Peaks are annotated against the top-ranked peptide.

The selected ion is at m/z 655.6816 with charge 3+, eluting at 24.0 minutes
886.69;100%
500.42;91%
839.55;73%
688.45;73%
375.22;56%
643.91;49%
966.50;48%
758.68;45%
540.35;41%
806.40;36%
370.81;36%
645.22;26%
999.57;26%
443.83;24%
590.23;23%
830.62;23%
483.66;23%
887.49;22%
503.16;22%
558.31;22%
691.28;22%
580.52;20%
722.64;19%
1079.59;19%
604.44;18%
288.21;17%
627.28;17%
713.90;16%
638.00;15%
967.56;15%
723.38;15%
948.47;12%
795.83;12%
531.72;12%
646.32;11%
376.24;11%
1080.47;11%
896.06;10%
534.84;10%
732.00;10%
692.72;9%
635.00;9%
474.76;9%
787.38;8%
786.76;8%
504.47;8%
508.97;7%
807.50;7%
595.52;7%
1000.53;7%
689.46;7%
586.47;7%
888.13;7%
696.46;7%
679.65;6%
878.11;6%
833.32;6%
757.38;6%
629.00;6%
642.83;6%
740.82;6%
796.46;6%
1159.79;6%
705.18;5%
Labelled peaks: 288.21 = y2 +LR | 375.22 = y3 +S | 503.16 = y4 +Q | 590.23 = y5 +S | 691.28 = y6 +T | 806.40 = y7 +D | 966.50 = y8 +C(cam) | 483.66 = y8²⁺ | 1079.59 = y9 +L | 540.35 = y9²⁺ | 604.44 = y10²⁺ +Q | 558.31 = b3 +(tmt)-NTL | 645.22 = b4 +S | 758.68 = b5 +I | 886.69 = b6 +Q | 999.57 = b7 +L | 500.42 = b7²⁺ | 1159.79 = b8 +C(cam) | 580.52 = b8²⁺ | 638.00 = b9²⁺ +D | 688.45 = b10²⁺ +T | 732.00 = b11²⁺ +S | 795.83 = b12²⁺ +Q | 839.55 = b13²⁺ +S | 896.06 = b14²⁺ +L | 474.76 = y8-H2O²⁺ | 627.28 = b4-H2O | 629.00 = b9-H2O²⁺ | 830.62 = b13-H2O²⁺ | 376.24 = y3+i | 646.32 = b4+i | 807.50 = y7+i | 887.49 = b6+i | 967.56 = y8+i | 1000.53 = b7+i | 1080.47 = y9+i
Ranking:
  (tmt)-NTLSIQLC(cam)DTSQSLR (99%)
PTMs: a TMT 6/10/11-plex tag on the N-terminus and carbamidomethylation on C8 | Formula: C78[13C]4H142N23[15N]O29S | Calculated mass: 1964.0200 Da | Precursor error: +1.5 ppm | Intensity explained: 75% | Cleavages seen: 12 of 14 | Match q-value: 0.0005 | Neutral mass: 1964.023 Da | Residues the ladder does not order: N1-L3

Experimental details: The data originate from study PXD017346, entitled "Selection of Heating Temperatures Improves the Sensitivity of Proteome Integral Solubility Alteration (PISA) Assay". The specimen is from Homo sapiens. Conditions of this sample: material: cell line lysate. The protease here was trypsin. Spectra were acquired by CID fragmentation; the instrument was Orbitrap Fusion. Fragments were measured at unit resolution, so match them within 0.5 m/z.